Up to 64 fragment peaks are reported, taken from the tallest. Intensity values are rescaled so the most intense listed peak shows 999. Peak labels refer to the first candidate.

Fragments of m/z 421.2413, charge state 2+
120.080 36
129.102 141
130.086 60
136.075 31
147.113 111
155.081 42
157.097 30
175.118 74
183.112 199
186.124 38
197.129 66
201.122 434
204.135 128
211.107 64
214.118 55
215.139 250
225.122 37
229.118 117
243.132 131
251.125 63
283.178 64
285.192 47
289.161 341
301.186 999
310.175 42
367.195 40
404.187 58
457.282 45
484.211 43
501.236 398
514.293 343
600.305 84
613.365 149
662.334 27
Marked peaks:
* 147.113 = y1 +K
* 204.135 = y2 +G
* 301.186 = y3 +P
* 457.282 = y5 +GV
* 514.293 = y6 +G
* 613.365 = y7 +V
* 229.118 = b2 +EV
* 129.102 = y1-H2O
* 130.086 = y1-NH3
* 186.124 = y2-H2O
* 283.178 = y3-H2O
* 211.107 = b2-H2O
* 310.175 = b3-H2O
* 367.195 = b4-H2O
* 201.122 = a2
* 155.081 = internal PG
* 157.097 = internal VG
* 197.129 = internal VP
* 214.118 = internal VGG
Candidate: EVVGGVPGK (99%)
Elemental formula: C37H64N10O12
Error: -2.9 ppm
Bond coverage: 6 of 8
Source protein: Myomesin-1 (Myom1, A0A8I6GBP8)
Protein positions: 978-986
Species: Rattus norvegicus
Order not shown by the fragments: E1-V2, G5-V6

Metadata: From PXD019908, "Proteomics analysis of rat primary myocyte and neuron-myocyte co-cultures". This one is from Rattus norvegicus. The protein sample was treated with trypsin for digestion. Run on Q Exactive.